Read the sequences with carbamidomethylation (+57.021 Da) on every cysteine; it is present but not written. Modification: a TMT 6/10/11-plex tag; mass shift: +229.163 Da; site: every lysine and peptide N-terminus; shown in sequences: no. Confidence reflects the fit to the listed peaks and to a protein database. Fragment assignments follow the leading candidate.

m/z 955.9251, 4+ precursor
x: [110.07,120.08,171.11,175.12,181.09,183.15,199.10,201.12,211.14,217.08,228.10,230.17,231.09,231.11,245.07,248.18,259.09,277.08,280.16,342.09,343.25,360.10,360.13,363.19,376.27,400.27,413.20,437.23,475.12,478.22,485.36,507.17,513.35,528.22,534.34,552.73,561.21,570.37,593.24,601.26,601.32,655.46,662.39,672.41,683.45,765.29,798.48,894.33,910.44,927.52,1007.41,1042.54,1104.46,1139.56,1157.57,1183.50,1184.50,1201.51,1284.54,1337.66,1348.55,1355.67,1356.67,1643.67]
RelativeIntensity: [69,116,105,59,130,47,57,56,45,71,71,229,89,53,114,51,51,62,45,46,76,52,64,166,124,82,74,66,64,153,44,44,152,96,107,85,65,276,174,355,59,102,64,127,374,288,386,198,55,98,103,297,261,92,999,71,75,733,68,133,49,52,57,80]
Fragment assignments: 171.11 -> int(GL), 175.12 -> y1, 181.09 -> int(PT-18), 183.15 -> int(PL-28), 199.10 -> int(PT), 201.12 -> int(TV), 211.14 -> int(PL), 217.08 -> int(DT), 230.17 -> tag ion, 231.09 -> int(TE), 245.07 -> int(DE), 259.09 -> int(EE), 277.08 -> int(EM(ox)), 342.09 -> int(DED-18), 343.25 -> b1, 360.10 -> int(DED), 360.13 -> int(TEE), 363.19 -> y3, 400.27 -> b2, 413.20 -> int(DPTV), 437.23 -> int(PPLE), 475.12 -> int(DEDD), 478.22 -> y4, 485.36 -> a3, 507.17 -> int(TEEM(ox)), 513.35 -> b3, 528.22 -> int(PTVDD), 552.73 -> y10^2+, 570.37 -> b4, 593.24 -> y5, 601.26 -> y11^2+, 655.46 -> a5, 683.45 -> b5, 765.29 -> y7, 798.48 -> b6, 894.33 -> y8, 927.52 -> b7, 1007.41 -> y9, 1042.54 -> b8, 1104.46 -> y10, 1139.56 -> b9-18, 1157.57 -> b9, 1183.50 -> y11-18, 1184.50 -> y11-17, 1201.51 -> y11, 1284.54 -> y12-64, 1337.66 -> b11-18, 1348.55 -> y12, 1355.67 -> b11, 1356.67 -> b11 13C, 1643.67 -> y15-64
Best candidate: LGLGIDEDDPTVDDTSAAVTEEM(ox)PPLEGDDDTSR (prob. 99%)
Modifications: oxidation on M23 | Monoisotopic mass: 3819.7207 Da | Error: -12.9 ppm | Intensity explained: 88% | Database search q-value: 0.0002 | From protein: Heat shock protein HSP 90-alpha (Hsp90aa1, P07901) | Protein positions: 695-728 | Species: Mus musculus | Measured neutral mass: 3819.671 Da | Stretches of unproven order: P10-T11, V12-E22, G28-D29, T32-S33

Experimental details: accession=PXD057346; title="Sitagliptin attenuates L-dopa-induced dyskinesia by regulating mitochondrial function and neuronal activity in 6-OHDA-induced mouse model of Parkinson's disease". Species of origin: Mus musculus. Sample conditions: run type: fraction series; material: striatum; mixed conditions: vehicle + L-dopa and sitagliptin + L-dopa; fraction: fraction 11. The digestion used trypsin. Peptides were fragmented with HCD and the spectra were recorded on Orbitrap Exploris 240.